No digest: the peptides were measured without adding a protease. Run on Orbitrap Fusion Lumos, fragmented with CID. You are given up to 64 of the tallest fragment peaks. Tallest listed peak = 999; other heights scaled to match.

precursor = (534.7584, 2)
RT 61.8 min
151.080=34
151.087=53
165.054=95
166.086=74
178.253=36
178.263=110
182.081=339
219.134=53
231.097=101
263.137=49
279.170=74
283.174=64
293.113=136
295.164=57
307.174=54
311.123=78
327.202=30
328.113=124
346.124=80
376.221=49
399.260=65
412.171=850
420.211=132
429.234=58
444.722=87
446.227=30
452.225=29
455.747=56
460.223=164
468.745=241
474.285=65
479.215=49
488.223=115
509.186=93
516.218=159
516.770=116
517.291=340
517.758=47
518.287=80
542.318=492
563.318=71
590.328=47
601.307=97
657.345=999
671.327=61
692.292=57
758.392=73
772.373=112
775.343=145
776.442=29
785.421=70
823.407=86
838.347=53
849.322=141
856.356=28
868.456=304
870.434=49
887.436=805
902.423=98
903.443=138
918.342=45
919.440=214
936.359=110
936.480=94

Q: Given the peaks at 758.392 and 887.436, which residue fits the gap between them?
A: Spacing 129.044 -> glutamate (E), residue mass 129.043.

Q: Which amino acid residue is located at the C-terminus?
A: Tyrosine, Y.

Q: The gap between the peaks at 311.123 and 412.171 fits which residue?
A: Gap: 101.048 | Match: threonine (T) | Residue mass: 101.048

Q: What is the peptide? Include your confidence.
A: SLIIDDTEY, probability 0.98

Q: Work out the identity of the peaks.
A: {"y1": 182.08, "int TE": 231.10, "y2-H2O": 293.11, "y2": 311.12, "int DTE-H2O": 328.11, "int DTE": 346.12, "y3": 412.17, "y4-H2O": 509.19, "b5": 542.32, "b6": 657.35, "b7": 758.39, "b8": 887.44}

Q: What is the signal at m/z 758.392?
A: The ion b7 accounts for m/z 758.392: the first 7 residues (SLIIDDT), charge 1+.

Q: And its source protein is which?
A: Fibrous sheath-interacting protein 2 (FSIP2, Q5CZC0), residues 5587 to 5595.

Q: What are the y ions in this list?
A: y1, y2 and y3.